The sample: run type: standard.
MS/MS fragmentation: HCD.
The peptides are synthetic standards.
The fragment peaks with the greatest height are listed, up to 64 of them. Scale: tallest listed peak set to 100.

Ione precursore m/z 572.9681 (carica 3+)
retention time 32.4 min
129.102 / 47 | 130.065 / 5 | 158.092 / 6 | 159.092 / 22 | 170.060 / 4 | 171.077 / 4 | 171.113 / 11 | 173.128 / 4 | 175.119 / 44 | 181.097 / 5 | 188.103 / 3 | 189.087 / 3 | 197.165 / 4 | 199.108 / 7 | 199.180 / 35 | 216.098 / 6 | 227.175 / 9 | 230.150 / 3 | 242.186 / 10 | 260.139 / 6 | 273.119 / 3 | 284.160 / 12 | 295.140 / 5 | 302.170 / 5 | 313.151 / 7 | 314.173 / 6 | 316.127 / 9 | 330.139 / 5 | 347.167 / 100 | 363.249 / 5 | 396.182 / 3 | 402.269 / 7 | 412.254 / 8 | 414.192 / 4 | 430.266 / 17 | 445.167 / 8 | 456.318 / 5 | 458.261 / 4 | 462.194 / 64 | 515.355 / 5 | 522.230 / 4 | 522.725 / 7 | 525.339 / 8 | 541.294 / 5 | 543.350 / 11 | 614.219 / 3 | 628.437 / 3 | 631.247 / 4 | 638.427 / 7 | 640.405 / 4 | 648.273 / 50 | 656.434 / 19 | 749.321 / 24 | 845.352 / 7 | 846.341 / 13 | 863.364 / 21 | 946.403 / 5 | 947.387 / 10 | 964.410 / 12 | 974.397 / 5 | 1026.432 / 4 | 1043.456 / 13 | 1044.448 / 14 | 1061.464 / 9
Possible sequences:
1. ILKTSLPTNTWDGDR (0.99)
Molecular formula: C75H121N21O25 | Theoretical neutral mass: 1715.8842 Da | Explained intensity: 82% | Cleavages seen: 11 of 14 | Precursor neutral mass: 1715.882 Da | Order not shown by the fragments: K3-T4, G13-D14
Explained peaks:
* 347.167 = y3
* 462.194 = y4
* 648.273 = y5
* 175.119 = y1
* 199.180 = a2
* 749.321 = y6
* 159.092 = immonium W
* 863.364 = y7
* 656.434 = b6
* 430.266 = internal-LKTS
* 846.341 = y7-17
* 1043.456 = y9-18
* 284.160 = internal-TSL-18
* 964.410 = y8
* 543.350 = b5
* 171.113 = internal-PT-28
* 242.186 = internal-LK
* 947.387 = y8-17
* 227.175 = b2
* 1061.464 = y9
* 316.127 = y5-17^2
* 445.167 = y4-17
* 525.339 = b5-18
* 638.427 = b6-18
* 199.108 = internal-PT
* 845.352 = y7-18
* 522.725 = y9-17^2
* 313.151 = internal-PTN
* 158.092 = y1-17
* 216.098 = internal-TN
* 330.139 = y3-17
* 181.097 = internal-PT-18
* 456.318 = b4
* 515.355 = a5
* 302.170 = internal-TSL
* 946.403 = y8-18
* 295.140 = internal-PTN-18
* 631.247 = y5-17
* 171.077 = internal-TS-18
* 522.230 = y9-18^2
* 189.087 = internal-TS
* 273.119 = y2-17
* 188.103 = internal-TN-28
* 628.437 = a6
* 230.150 = internal-KT